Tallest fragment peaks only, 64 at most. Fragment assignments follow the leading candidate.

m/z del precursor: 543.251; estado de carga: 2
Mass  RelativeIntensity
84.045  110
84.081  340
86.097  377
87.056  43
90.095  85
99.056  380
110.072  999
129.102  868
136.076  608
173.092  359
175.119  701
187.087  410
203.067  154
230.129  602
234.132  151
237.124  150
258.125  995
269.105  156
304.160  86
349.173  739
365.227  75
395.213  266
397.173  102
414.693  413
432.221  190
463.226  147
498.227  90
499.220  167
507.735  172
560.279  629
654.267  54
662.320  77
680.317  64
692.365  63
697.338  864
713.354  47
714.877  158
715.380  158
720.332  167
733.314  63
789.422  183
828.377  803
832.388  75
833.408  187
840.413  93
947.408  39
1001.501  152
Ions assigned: {"175.119": "y1", "304.160": "y2", "432.221": "y3", "560.279": "y4", "697.338": "y5", "349.173": "y5 2+", "828.377": "y6", "414.693": "y6 2+", "507.735": "y7 2+", "258.125": "b2", "680.317": "y5-NH3", "499.220": "y7-NH3 2+", "230.129": "a2", "269.105": "int MH", "84.045": "imm. E-H2O", "110.072": "imm. H"}
Best hit: AWMHQQER, 99%
Formula: C46H68N16O13S; Theoretical neutral mass: 1084.4872 Da; Intensity explained: 56%; Backbone bonds with an ion: 7 of 7; Residues the ladder does not order: none

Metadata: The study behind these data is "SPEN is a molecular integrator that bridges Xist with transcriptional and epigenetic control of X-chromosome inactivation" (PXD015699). Taxon: Mus musculus. Sample conditions: material: nuclear extract; extract: GFP-trap immunoprecipitate. Protease: trypsin. Acquisition: HCD on Q Exactive HF-X.